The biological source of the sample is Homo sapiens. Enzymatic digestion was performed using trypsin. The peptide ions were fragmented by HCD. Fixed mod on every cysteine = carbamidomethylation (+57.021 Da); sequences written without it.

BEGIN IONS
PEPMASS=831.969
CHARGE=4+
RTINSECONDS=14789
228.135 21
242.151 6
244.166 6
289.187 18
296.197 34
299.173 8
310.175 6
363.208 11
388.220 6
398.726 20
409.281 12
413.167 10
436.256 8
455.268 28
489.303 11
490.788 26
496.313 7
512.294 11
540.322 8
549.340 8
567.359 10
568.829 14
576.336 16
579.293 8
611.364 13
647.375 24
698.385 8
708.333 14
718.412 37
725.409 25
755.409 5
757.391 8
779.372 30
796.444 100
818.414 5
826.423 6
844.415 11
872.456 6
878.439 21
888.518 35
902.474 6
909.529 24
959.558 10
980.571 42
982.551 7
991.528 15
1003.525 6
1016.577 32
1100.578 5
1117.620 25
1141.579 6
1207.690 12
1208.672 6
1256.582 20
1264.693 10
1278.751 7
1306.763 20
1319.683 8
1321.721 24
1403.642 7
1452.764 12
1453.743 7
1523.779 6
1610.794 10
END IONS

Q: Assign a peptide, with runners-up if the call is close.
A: RAAAAAVGGALAVGAVPVVLSAMGFTGAGIAASSIAAK
Estimated confidence: confident, 99%

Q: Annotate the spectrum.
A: int(AVG) at 228.14; int(AAV) at 242.15; y3 at 289.19; int(VPV) at 296.20; int(AAVG) at 299.17; b9^2+ at 363.21; b10^2+ at 398.73; int(PVVL) at 409.28; b11^2+ at 455.27; y5 at 489.30; b12^2+ at 490.79; int(PVVLS) at 496.31; b6 at 512.29; b13^2+ at 540.32; b14^2+ at 568.83; y6 at 576.34; b7 at 611.36; y7 at 647.38; y8 at 718.41; b9 at 725.41; b10 at 796.44; y10 at 888.52; b11 at 909.53; y11 at 959.56; b12 at 980.57; y12 at 1016.58; y13 at 1117.62; b15 at 1207.69; y27^2+ at 1208.67; y14 at 1264.69; b16 at 1306.76; y15 at 1321.72; y16 at 1452.76; y17 at 1523.78

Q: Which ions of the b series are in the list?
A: b6, b7, b9, b10, b11, b12, b13, b14, b15 and b16.

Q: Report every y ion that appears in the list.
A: y3, y5, y6, y7, y8, y10, y11, y12, y13, y14, y15, y16, y17 and y27.

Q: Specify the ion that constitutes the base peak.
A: The signal at m/z 796.444 is annotated b10: the first 10 residues (RAAAAAVGGA), charge 1+.